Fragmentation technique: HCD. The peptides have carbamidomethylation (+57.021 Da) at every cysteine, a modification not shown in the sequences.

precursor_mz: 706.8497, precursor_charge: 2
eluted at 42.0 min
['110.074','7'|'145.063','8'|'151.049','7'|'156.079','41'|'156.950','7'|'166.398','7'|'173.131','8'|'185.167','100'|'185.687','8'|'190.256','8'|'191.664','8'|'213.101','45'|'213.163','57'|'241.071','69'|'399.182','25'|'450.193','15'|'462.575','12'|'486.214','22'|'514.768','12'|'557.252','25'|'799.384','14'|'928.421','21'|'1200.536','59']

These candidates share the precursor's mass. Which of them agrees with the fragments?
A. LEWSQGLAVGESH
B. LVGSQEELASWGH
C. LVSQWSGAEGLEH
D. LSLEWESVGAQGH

LVGSQEELASWGH, listed as B. Tally of matched b and y ions: 1 for A, 9 for B, 4 for C and 2 for D.

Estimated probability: 99%
Ions assigned: 156.079 is y1, 213.101 is y2, 399.182 is y3, 486.214 is y4, 557.252 is y5, 799.384 is y7, 928.421 is y8, 1200.536 is y11, 213.163 is b2, 185.167 is a2, 145.063 is GS internal, 110.074 is imm H